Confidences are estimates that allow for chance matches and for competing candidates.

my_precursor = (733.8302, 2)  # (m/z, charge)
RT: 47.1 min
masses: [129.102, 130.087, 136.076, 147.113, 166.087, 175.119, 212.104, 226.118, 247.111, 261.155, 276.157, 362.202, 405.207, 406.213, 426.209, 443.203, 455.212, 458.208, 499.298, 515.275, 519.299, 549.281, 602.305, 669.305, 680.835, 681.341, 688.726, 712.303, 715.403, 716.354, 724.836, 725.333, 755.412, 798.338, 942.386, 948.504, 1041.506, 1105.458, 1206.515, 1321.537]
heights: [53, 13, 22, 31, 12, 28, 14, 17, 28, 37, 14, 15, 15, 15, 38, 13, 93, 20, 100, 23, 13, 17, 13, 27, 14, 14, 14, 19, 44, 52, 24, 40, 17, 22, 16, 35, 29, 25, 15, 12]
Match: RD[Carbamidomethyl]NPEEGSYTNK
Confidence in the match: long shot
Also possible: [Carbamidomethyl]-RDNPEEGSYTNK - long shot
These differ only in where the modification sits.
Measured neutral mass: 1465.646 Da
Assignments under the best match: y1-H2O at 129.102; y1-NH3 at 130.087; immonium Y at 136.076; y1 at 147.113; y2 at 261.155; y3 at 362.202; b3 at 443.203; b5 at 669.305; p-H2O²⁺ at 724.836; p-H2O²⁺ iso1 at 725.333; b6 at 798.338; b8 at 942.386; b9 at 1105.458; b10 at 1206.515

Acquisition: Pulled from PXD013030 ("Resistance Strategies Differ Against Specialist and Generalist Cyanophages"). The sample: organism: Synechococcus; treatment: cyanophage infection. The protease here was trypsin. Which instrument and fragmentation? Q Exactive and HCD.